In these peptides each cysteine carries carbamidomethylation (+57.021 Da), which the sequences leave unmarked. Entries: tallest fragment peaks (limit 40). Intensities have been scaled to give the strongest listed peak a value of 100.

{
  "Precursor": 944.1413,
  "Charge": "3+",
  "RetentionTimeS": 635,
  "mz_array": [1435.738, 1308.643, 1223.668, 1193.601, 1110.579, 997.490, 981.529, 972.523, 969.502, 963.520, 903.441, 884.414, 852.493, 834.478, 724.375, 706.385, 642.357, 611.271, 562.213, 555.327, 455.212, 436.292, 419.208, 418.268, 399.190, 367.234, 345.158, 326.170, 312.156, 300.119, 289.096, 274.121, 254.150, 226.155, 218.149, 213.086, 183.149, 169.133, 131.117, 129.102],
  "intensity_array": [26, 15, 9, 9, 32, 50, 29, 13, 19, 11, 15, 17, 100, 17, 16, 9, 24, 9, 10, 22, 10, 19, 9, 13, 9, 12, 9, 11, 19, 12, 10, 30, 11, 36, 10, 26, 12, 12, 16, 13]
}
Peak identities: [(218.149, "y2+"), (418.268, "y4+"), (555.327, "y5+"), (642.357, "y6+"), (852.493, "y8+"), (981.529, "y9+"), (1110.579, "y10+"), (1223.668, "y11+"), (1435.738, "y13+"), (274.121, "b2+"), (345.158, "b3+"), (562.213, "b5+"), (884.414, "b8+"), (997.490, "b9+"), (1193.601, "b11+"), (1308.643, "b12+"), (129.102, "y1-H2O+"), (834.478, "y8-H2O+"), (963.520, "y9-H2O+"), (969.502, "a9+"), (213.086, "int(PD)"), (226.155, "int(PK)"), (289.096, "int(CAG)"), (300.119, "int(DSP)"), (312.156, "int(PVD)"), (326.170, "int(PDL)"), (399.190, "int(PVDS)"), (436.292, "int(PKPI)"), (455.212, "int(PDLE)")]
Putative peptide: LCAGCPKPIPVDSPDLEEPLSHSIAK [high]
Modified residues: only the fixed ones
Matched intensity: 82%
Cleavages seen: 16 of 25
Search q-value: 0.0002
Measured neutral mass: 2829.402 Da
Order taken from the database: L1-C2, G4-C5, P6-P8, P10-V11, P14-D15, P19-L20, S23-I24, A25-K26

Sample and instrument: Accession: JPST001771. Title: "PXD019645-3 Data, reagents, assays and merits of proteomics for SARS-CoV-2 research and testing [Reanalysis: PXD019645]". Sample details: material: cells. The sample was digested using trypsin. Acquisition was done on Orbitrap Fusion Lumos.